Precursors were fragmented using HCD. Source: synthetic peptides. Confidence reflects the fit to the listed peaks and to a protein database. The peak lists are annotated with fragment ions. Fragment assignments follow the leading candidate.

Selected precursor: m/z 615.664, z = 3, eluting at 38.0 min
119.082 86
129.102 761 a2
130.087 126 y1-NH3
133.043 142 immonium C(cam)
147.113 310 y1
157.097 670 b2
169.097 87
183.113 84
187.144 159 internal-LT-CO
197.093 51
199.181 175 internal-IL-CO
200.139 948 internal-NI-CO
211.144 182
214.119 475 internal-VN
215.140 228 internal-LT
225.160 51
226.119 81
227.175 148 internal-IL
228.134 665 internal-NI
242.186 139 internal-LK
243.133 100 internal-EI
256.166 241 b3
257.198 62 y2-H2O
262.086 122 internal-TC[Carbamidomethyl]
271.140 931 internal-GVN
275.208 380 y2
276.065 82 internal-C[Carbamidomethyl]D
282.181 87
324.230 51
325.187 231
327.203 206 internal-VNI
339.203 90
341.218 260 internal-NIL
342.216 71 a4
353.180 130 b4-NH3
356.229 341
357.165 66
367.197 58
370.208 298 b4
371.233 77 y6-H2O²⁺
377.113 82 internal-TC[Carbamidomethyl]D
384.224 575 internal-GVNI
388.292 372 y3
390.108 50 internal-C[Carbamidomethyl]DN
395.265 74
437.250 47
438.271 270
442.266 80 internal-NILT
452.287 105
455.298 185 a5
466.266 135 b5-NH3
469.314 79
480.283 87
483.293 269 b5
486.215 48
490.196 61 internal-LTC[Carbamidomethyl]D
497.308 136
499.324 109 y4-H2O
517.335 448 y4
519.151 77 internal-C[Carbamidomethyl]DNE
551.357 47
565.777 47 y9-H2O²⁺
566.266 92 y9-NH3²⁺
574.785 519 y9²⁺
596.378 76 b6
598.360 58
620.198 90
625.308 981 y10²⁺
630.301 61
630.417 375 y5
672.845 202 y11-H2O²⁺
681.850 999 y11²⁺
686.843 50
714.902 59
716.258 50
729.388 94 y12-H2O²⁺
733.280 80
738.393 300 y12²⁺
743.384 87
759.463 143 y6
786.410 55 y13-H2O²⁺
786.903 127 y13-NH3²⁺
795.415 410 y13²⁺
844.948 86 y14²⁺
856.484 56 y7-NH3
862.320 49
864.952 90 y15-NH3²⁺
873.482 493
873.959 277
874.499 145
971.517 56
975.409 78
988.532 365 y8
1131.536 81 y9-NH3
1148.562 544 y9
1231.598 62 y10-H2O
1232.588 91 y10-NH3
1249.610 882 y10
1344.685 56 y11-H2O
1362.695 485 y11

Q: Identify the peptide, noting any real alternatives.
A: VGVNILTC[Carbamidomethyl]DNEIELKK
Probability: 99%

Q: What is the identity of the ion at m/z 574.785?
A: The peak at m/z 574.785 is assigned to y9²⁺, which represents the last 9 residues (CDNEIELKK), charge 2+.

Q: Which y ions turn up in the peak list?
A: y1, y2, y3, y4, y5, y6, y8, y9, y10, y11, y12, y13 and y14.

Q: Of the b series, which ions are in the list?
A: b2, b3, b4, b5 and b6.

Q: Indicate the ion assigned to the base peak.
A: What appears at m/z 681.850 is y11²⁺, namely the last 11 residues (LTCDNEIELKK), charge 2+.